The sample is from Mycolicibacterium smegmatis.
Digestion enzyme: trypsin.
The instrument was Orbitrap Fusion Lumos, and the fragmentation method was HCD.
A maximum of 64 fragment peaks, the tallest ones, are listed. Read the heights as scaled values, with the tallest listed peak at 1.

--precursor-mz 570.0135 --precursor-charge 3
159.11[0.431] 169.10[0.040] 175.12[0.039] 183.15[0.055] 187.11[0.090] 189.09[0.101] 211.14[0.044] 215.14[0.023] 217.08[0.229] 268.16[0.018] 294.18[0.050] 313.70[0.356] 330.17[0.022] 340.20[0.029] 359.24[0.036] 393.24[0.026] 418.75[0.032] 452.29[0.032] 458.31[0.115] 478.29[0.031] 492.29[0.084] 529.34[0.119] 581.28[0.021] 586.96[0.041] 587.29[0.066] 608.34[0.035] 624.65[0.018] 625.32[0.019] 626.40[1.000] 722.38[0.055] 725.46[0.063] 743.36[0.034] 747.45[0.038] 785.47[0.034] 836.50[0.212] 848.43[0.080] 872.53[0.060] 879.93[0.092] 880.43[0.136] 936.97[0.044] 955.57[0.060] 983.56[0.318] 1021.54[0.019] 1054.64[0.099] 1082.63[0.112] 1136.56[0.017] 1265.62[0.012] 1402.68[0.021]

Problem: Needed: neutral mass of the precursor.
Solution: Multiplying (m/z − 1.00728) by 3 gives a neutral mass of 1707.019 Da.

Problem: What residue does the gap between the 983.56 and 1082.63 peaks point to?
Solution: Measured gap 99.07 versus residue mass 99.07: a match to valine (V).

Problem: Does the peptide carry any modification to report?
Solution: No, none.

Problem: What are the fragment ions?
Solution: y1 +R 175.12; y3 +AL 359.24; y4 +V 458.31; y5 +A 529.34; y6 +P 626.40; y6++ 313.70; y7 +V 725.46; y8 +F 872.53; y14++ 747.45; b2 +TL 215.14; b8 836.50; b8++ 418.75; b9 +F 983.56; b9++ 492.29; b10 +V 1082.63; a9 955.57; a10 1054.64; internal PA 169.10; internal PL-CO 183.15; internal PL 211.14; internal VPA 268.16; internal PAVAL 452.29

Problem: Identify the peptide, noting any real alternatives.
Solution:
1) TLGRPTPLFVPAVALR	0.99
Apparently also in the isolation window: SVSELPIM(ox)HQDWLNGKEFK/4 at m/z 569.29, with b2 187.11; y2 294.18; y5 608.34; y6 722.38; y8 1021.54; y9 1136.56